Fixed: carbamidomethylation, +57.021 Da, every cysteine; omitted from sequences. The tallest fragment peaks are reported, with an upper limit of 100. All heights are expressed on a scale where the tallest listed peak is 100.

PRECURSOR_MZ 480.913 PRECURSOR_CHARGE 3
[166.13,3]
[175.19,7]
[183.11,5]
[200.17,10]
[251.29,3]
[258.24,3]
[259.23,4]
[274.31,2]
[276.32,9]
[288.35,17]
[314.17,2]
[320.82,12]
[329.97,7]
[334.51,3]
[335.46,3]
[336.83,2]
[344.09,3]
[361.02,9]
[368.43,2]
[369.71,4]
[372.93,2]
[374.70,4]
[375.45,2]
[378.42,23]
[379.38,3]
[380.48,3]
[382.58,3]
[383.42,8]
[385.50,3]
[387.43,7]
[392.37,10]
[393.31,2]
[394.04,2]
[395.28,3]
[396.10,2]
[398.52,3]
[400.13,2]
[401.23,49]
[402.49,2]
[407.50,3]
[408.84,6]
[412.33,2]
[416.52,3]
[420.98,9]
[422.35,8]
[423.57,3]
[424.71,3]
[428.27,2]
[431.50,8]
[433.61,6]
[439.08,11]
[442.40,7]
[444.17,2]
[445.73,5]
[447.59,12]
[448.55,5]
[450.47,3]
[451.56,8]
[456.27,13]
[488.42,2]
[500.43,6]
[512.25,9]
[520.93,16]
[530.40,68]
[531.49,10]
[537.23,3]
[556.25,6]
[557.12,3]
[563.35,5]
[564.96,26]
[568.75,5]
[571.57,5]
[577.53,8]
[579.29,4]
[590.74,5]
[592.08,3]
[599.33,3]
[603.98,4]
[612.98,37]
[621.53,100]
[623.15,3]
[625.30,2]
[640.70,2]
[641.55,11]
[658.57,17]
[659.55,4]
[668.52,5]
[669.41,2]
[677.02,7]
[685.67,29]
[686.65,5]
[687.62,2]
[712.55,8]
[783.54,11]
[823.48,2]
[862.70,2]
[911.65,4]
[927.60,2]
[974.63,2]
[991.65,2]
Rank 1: AQIHEGFQELLR (very strong, 99%)
Mods: none
Intensity explained: 53%
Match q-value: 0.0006
From protein: Alpha-1-antitrypsin (SERPINA1, P01009)
Taxon: Homo sapiens
Specificity: one end was not made by the enzyme
Explained peaks:
| m/z | ion |
|---|---|
| 175.19 | y1+ |
| 200.17 | b2+ |
| 288.35 | y2+ |
| 392.37 | b7++ |
| 401.23 | y3+ |
| 447.59 | b8-H2O++ |
| 450.47 | b4+ |
| 456.27 | b8++ |
| 520.93 | b9++ |
| 530.40 | y4+ |
| 531.49 | y4+ isotope |
| 564.96 | y9++ |
| 577.53 | b10++ |
| 579.29 | b5+ |
| 621.53 | y10++ |
| 641.55 | y5-NH3+ |
| 658.57 | y5+ |
| 659.55 | y5+ isotope |
| 685.67 | y11++ |
| 783.54 | b7+ |
| 862.70 | y7+ |
| 911.65 | b8+ |
| 991.65 | y8+ |

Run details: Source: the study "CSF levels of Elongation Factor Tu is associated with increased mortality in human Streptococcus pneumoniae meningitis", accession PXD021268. Origin (species): Homo sapiens. Recorded for this sample: material: cerebrospinal fluid; clinical group: pneumococcal meningitis; time: hospital admission, before antibiotics. Protein digestion was performed with trypsin. Spectra were recorded on LTQ Orbitrap using CID fragmentation. Low-resolution MS/MS; allow 0.5 m/z on fragment masses.